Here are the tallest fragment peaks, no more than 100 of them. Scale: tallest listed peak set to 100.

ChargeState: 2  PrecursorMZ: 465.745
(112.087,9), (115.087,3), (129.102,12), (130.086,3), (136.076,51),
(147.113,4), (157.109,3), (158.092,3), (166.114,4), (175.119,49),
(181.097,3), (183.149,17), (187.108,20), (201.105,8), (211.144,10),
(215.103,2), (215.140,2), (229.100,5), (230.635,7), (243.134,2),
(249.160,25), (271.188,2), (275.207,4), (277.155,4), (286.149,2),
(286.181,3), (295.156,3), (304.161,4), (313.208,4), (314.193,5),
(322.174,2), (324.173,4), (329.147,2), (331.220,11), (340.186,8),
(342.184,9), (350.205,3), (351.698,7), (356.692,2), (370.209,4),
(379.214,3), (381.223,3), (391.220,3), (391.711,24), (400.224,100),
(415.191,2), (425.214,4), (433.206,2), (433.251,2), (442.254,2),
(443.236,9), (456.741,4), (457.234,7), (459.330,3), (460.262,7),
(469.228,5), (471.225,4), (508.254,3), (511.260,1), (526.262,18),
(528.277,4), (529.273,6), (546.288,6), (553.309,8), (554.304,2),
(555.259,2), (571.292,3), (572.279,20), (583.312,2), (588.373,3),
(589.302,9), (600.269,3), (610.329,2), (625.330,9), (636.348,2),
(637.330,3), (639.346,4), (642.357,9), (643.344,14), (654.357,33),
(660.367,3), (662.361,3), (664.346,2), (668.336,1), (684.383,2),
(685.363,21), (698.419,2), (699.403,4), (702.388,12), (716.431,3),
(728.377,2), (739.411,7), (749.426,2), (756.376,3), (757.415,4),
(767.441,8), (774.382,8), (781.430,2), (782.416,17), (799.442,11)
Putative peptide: MPLEERR
Assignment confidence: 0.99
Competing matches: none
Mods: none
Theoretical neutral mass: 929.4753 Da
Matched intensity: 57%
Bond coverage: 6 of 6
Neutral mass: 929.475 Da
Identified fragments: 175.119 = y1 | 331.220 = y2 | 460.262 = y3 | 589.302 = y4 | 295.156 = y4 2+ | 702.388 = y5 | 351.698 = y5 2+ | 799.442 = y6 | 400.224 = y6 2+ | 229.100 = b2 | 342.184 = b3 | 471.225 = b4 | 600.269 = b5 | 756.376 = b6 | 157.109 = y1-H2O | 158.092 = y1-NH3 | 313.208 = y2-H2O | 442.254 = y3-H2O | 443.236 = y3-NH3 | 571.292 = y4-H2O | 572.279 = y4-NH3 | 286.149 = y4-H2O 2+ | 684.383 = y5-H2O | 685.363 = y5-NH3 | 781.430 = y6-H2O | 782.416 = y6-NH3 | 391.220 = y6-H2O 2+ | 391.711 = y6-NH3 2+ | 324.173 = b3-H2O | 201.105 = a2 | 314.193 = a3 | 728.377 = a6 | 456.741 = prec-H2O 2+ | 457.234 = prec-NH3 2+ | 183.149 = PL-CO internal | 211.144 = PL internal | 215.140 = LE-CO internal | 243.134 = LE internal | 322.174 = PLE-H2O internal | 340.186 = PLE internal | 415.191 = EER internal | 469.228 = PLEE internal | 528.277 = LEER internal | 625.330 = PLEER internal | 112.087 = imm(R-NH3)

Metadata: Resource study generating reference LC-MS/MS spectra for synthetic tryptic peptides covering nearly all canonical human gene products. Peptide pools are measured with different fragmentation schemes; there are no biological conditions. The sample: run type: standard. Method used for fragmentation: HCD. Source: synthetic peptides.